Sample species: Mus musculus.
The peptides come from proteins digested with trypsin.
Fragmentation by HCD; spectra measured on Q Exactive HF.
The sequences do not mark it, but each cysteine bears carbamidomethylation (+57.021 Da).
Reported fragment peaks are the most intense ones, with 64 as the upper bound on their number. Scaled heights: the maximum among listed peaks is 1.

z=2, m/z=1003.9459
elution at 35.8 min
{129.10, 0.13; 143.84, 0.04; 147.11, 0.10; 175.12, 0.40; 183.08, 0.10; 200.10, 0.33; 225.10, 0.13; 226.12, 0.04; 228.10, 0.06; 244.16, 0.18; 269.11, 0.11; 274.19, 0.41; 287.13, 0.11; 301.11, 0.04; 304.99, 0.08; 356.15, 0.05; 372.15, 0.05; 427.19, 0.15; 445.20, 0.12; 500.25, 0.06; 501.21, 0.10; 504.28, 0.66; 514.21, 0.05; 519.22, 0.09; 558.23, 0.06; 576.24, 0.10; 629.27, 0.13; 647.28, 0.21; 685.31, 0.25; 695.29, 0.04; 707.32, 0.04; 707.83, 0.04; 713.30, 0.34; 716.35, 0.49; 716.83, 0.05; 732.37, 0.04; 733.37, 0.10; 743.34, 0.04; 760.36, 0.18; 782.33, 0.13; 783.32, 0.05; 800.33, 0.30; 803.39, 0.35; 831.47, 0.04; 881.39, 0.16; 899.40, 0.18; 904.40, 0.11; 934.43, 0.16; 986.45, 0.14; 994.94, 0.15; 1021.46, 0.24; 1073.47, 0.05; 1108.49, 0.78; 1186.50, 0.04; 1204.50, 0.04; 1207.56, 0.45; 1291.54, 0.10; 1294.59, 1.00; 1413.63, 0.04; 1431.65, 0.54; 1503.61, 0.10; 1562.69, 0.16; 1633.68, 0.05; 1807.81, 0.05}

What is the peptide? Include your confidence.
AQSSAMHSVSSMSPDTEVR [firm]

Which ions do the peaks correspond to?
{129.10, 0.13 [n/a]; 143.84, 0.04 [n/a]; 147.11, 0.10 [n/a]; 175.12, 0.40 [y1]; 183.08, 0.10 [b2-NH3]; 200.10, 0.33 [b2]; 225.10, 0.13 [internal-HS]; 226.12, 0.04 [n/a]; 228.10, 0.06 [n/a]; 244.16, 0.18 [n/a]; 269.11, 0.11 [internal-MH]; 274.19, 0.41 [y2]; 287.13, 0.11 [b3]; 301.11, 0.04 [n/a]; 304.99, 0.08 [n/a]; 356.15, 0.05 [b4-H2O]; 372.15, 0.05 [n/a]; 427.19, 0.15 [b5-H2O]; 445.20, 0.12 [b5]; 500.25, 0.06 [n/a]; 501.21, 0.10 [n/a]; 504.28, 0.66 [y4]; 514.21, 0.05 [n/a]; 519.22, 0.09 [n/a]; 558.23, 0.06 [b6-H2O]; 576.24, 0.10 [b6]; 629.27, 0.13 [n/a]; 647.28, 0.21 [n/a]; 685.31, 0.25 [a7]; 695.29, 0.04 [b7-H2O]; 707.32, 0.04 [y13-H2O++]; 707.83, 0.04 [n/a]; 713.30, 0.34 [b7]; 716.35, 0.49 [n/a]; 716.83, 0.05 [n/a]; 732.37, 0.04 [n/a]; 733.37, 0.10 [n/a]; 743.34, 0.04 [n/a]; 760.36, 0.18 [n/a]; 782.33, 0.13 [b8-H2O]; 783.32, 0.05 [n/a]; 800.33, 0.30 [b8]; 803.39, 0.35 [y7]; 831.47, 0.04 [n/a]; 881.39, 0.16 [b9-H2O]; 899.40, 0.18 [b9]; 904.40, 0.11 [y17++]; 934.43, 0.16 [y8]; 986.45, 0.14 [n/a]; 994.94, 0.15 [prec-H2O++]; 1021.46, 0.24 [y9]; 1073.47, 0.05 [b11]; 1108.49, 0.78 [y10]; 1186.50, 0.04 [b12-H2O]; 1204.50, 0.04 [b12]; 1207.56, 0.45 [y11]; 1291.54, 0.10 [b13]; 1294.59, 1.00 [y12]; 1413.63, 0.04 [y13-H2O]; 1431.65, 0.54 [y13]; 1503.61, 0.10 [b15]; 1562.69, 0.16 [y14]; 1633.68, 0.05 [n/a]; 1807.81, 0.05 [y17]}

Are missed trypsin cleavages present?
Zero missed sites.